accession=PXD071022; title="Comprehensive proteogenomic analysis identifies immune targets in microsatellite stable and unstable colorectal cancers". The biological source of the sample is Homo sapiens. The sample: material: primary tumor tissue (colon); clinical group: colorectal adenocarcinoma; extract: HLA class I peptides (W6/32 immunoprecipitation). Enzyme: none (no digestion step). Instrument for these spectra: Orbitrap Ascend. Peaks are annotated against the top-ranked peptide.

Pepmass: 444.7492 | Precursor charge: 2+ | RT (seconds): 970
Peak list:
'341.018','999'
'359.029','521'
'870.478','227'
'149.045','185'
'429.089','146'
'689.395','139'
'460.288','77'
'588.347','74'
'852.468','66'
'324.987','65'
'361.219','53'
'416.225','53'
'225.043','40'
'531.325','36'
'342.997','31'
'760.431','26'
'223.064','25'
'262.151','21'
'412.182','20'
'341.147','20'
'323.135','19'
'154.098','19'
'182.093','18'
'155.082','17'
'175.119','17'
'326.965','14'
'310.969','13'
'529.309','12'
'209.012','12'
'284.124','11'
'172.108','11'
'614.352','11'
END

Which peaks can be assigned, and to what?
m/z 175.119: y1
m/z 262.151: y2
m/z 361.219: y3
m/z 460.288: y4
m/z 531.325: y5
m/z 588.347: y6
m/z 689.395: y7
m/z 760.431: y8
m/z 182.093: b2-H2O
m/z 284.124: b3-NH3
m/z 341.147: b4-NH3
m/z 412.182: b5-NH3
m/z 172.108: a2

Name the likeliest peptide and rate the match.
QATGAVVSR
Probability: 99%
Other possibilities: nothing close

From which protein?
SH2 domain-containing protein 3A (SH2D3A, Q9BRG2), residues 104 to 112.